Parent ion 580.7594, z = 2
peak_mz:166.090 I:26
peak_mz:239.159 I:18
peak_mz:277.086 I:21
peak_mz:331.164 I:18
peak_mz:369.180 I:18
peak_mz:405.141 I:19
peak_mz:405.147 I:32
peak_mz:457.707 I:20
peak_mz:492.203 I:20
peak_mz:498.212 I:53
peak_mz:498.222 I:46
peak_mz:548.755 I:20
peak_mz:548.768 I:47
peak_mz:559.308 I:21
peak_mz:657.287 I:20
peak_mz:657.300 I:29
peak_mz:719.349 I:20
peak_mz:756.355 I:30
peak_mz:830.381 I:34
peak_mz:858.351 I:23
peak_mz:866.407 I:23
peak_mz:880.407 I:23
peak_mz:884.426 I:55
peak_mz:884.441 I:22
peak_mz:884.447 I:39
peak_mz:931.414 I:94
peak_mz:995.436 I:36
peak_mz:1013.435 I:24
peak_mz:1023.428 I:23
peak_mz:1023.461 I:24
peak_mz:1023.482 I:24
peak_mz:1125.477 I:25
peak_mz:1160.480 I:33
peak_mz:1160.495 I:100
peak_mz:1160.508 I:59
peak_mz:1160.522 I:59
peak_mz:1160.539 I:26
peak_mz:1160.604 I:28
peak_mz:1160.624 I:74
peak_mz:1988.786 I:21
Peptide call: M[Oxidation]EQVRGYDF
Est. probability: 0.99
Other contenders: none
Chemical formula: C50H73N13O17S; Share of listed intensity explained: 27%; Bonds covered: 5 of 8; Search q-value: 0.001; Neutral mass: 1159.504 Da
What each peak is: y5 = 657.30; y6 = 756.36; y7 = 884.43; b2 = 277.09; b3 = 405.14; b7 = 880.41; b8 = 995.44; b8 2+ = 498.21; y7-H2O = 866.41; parent-CH4SO 2+ = 548.76; parent = 1160.51

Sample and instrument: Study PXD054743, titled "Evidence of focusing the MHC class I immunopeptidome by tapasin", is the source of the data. The specimen is from Homo sapiens. The sample: strain: LCL 721.220; material: B-lymphoblast cell line; genotype: HLA-B*44:05 with tapasin; extract: MHC class I immunoaffinity purified peptides, acid eluted; fraction: 6. The peptides were analyzed without enzymatic digestion. Spectrometer: TripleTOF 5600.